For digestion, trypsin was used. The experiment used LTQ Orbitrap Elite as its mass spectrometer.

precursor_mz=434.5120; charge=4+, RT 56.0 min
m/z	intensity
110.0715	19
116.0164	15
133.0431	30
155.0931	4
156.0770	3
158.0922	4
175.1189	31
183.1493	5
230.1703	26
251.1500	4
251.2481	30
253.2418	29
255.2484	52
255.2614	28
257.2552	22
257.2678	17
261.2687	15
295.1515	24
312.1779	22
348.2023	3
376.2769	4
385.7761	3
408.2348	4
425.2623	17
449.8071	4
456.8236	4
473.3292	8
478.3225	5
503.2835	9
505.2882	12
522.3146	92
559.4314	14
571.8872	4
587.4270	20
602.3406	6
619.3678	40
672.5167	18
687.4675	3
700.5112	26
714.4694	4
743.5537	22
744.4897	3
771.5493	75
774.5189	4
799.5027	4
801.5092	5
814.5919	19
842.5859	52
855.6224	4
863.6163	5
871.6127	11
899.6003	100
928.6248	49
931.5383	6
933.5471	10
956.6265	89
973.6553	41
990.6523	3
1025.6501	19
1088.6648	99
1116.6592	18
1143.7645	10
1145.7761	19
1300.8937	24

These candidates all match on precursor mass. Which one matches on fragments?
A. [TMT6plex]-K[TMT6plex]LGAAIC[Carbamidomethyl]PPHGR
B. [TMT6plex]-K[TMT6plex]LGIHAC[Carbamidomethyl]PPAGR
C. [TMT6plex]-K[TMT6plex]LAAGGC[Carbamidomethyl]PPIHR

Select C ([TMT6plex]-K[TMT6plex]LAAGGC[Carbamidomethyl]PPIHR). Matched b and y ion counts: 4 for A, 3 for B and 12 for C.

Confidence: 99%
Marked peaks: 110.0715 is Imm-H | 133.0431 is Imm-C(cam) | 158.0922 is y1-NH3 | 175.1189 is y1 | 230.1703 is intact tag | 251.1500 is internal IH | 295.1515 is y2-NH3 | 312.1779 is y2 | 348.2023 is internal PIH | 408.2348 is y3-NH3 | 425.2623 is y3 | 505.2882 is y4-NH3 | 522.3146 is y4 | 559.4314 is a1 | 587.4270 is b1 | 602.3406 is y5-NH3 | 619.3678 is y5 | 672.5167 is a2 | 700.5112 is b2 | 743.5537 is a3 | 771.5493 is b3 | 814.5919 is a4 | 842.5859 is b4 | 871.6127 is a5 | 899.6003 is b5 | 956.6265 is b6 | 1088.6648 is a7 | 1116.6592 is b7